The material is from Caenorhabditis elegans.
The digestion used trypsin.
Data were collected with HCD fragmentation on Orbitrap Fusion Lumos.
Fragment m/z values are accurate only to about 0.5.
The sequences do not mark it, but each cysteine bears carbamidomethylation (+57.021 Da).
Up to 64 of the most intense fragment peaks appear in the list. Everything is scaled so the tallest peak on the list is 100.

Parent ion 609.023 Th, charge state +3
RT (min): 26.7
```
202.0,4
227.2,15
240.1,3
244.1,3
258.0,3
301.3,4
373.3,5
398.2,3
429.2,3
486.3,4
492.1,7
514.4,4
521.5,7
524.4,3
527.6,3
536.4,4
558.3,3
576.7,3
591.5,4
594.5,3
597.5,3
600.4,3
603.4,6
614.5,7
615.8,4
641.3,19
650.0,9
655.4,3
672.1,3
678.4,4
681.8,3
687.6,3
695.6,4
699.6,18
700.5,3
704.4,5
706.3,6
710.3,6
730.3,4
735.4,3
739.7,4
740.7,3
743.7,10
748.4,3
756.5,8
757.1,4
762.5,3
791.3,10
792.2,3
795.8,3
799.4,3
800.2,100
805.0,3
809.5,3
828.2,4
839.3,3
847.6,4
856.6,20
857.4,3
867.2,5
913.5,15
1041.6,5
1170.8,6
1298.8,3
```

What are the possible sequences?
LLSNVQEKGLEQIVVR
Certainty: firm, 99%
Not ruled out: n/a

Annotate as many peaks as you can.
373.3 = y3 +VVR, 486.3 = y4 +I, 614.5 = y5 +Q, 743.7 = y6 +E, 856.6 = y7 +L, 913.5 = y8 +G, 1041.6 = y9 +K, 521.5 = y9++, 1170.8 = y10 +E, 1298.8 = y11 +Q, 650.0 = y11++, 699.6 = y12++ +V, 800.2 = y14++ +SN, 227.2 = b2 +LL, 655.4 = b6, 641.3 = y11-NH3++ or y11-H2O++, 756.5 = y13++ or a7, 791.3 = y14-H2O++ or y14-NH3++, 857.4 = y7 isotope

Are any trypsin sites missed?
Number missed: 1, directly after K8.